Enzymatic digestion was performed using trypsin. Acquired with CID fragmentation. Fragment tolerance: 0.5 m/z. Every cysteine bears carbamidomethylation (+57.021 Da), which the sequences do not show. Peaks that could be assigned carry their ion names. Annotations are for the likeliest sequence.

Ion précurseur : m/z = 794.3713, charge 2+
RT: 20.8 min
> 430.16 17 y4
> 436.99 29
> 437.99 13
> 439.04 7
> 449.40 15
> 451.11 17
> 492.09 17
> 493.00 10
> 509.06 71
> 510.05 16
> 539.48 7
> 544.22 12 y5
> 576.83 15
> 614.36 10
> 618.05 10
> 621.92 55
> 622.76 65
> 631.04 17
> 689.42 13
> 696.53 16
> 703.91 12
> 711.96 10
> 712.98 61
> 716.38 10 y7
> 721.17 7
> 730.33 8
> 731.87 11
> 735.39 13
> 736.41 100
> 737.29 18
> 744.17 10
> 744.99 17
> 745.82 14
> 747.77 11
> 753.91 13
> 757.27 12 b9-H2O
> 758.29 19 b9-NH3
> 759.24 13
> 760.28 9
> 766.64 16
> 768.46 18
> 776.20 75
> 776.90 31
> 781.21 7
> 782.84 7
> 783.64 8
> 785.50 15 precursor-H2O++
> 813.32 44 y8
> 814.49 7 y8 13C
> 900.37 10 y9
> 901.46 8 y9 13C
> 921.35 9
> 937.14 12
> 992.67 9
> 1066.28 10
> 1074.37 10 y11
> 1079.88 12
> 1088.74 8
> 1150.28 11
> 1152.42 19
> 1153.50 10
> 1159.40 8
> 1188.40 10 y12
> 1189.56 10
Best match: ADAAANSSSPTANPASR (99%)
PTMs: none
Theoretical neutral mass: 1586.7285 Da
Cleavages seen: 7 of 16
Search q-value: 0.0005